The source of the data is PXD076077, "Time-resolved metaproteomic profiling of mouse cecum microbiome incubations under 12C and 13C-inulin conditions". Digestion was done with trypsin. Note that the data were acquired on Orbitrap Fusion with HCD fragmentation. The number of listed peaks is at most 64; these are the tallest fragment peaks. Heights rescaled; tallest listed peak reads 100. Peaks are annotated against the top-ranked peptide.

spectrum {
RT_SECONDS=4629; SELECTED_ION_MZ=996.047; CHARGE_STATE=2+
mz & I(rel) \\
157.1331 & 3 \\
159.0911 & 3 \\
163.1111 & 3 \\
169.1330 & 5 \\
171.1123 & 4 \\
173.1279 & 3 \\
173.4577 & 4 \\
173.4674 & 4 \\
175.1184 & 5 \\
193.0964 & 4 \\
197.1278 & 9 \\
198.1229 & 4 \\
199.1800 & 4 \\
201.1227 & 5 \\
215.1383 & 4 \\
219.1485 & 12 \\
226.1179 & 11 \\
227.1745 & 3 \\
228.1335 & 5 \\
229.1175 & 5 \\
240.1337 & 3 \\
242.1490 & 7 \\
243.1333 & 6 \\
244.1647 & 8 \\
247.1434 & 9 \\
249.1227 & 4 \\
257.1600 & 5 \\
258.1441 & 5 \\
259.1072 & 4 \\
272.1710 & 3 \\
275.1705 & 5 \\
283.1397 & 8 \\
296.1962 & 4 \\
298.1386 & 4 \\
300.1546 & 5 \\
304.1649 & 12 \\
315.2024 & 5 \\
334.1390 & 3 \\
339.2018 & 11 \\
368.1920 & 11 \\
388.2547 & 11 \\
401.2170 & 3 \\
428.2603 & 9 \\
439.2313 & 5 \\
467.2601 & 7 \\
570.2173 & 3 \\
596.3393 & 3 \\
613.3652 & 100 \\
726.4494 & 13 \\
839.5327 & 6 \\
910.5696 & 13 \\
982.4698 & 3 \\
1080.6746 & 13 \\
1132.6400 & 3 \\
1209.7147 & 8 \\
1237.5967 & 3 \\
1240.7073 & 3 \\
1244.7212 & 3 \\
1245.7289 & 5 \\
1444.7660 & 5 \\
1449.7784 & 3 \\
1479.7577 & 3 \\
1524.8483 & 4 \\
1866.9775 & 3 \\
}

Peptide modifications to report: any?
The answer is no.

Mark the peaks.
{"275.1705": "y2", "388.2547": "y3", "613.3652": "y5", "726.4494": "y6", "839.5327": "y7", "910.5696": "y8", "1080.6746": "y10", "1209.7147": "y11", "1524.8483": "y14", "247.1434": "b2", "304.1649": "b3", "257.1600": "y2-18", "258.1441": "y2-17", "596.3393": "y5-17", "219.1485": "a2", "171.1123": "int. GL", "198.1229": "int. PQ-28", "199.1800": "int. LI-28", "201.1227": "int. DL-28", "215.1383": "int. LE-28", "226.1179": "int. PQ", "227.1745": "int. LI", "229.1175": "int. DL", "242.1490": "int. QL", "243.1333": "int. LE", "300.1546": "int. LEG", "339.2018": "int. IPQ", "467.2601": "int. PQLQ"}

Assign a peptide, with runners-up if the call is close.
- VFGYSDLEGLALIPQLQK (very strong, 99%)

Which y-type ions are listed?
y2, y3, y5, y6, y7, y8, y10, y11 and y14.